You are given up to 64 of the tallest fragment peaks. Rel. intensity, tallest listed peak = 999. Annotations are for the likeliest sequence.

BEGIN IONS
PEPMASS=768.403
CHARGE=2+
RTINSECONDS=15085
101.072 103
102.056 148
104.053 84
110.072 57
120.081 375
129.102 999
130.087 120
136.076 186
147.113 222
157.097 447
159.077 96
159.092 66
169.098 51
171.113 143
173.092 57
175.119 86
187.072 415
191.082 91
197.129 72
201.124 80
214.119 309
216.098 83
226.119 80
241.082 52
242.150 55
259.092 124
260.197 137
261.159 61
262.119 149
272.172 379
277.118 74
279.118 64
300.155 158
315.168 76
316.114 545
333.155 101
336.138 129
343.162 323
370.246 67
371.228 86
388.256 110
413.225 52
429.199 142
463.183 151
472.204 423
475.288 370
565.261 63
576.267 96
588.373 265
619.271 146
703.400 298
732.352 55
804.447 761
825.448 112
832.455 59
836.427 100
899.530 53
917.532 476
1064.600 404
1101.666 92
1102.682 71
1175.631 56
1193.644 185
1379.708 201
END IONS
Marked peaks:
immonium Q 101.072
immonium E 102.056
immonium F 120.081
a1 129.102
y1-NH3 130.087
y1 147.113
b1 157.097
internal GE-CO 159.077
internal GE 187.072
internal LS 201.124
b2 214.119
internal SQ 216.098
internal EE-H2O 241.082
internal QL 242.150
internal EE 259.092
y2 260.197
internal FL 261.159
internal EF 277.118
a3 315.168
internal GEE 316.114
b3 343.162
y3-H2O 370.246
y3-NH3 371.228
y3 388.256
internal GEEF 463.183
b4 472.204
y4 475.288
y5 588.373
b5 619.271
y6 703.400
b6 732.352
y7 804.447
y8 917.532
y9 1064.600
y10-H2O 1175.631
y10 1193.644
y12 1379.708
Sequence: [+43.0058]-IGEEFLTDLSQLK
Confidence: 99%
Other candidates: none
Modifications: carbamylation on the N-terminus | Monoisotopic mass: 1534.7879 Da | Protein match: Glycogen phosphorylase, brain form (PYGB, P11216) | Position in protein: 508-520 | Measured neutral mass: 1534.791 Da | Order taken from the database: none

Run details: This one is from Homo sapiens. Experimental condition: material: cell line; strain: SNU119. Protease: trypsin. How were the ions fragmented? By HCD.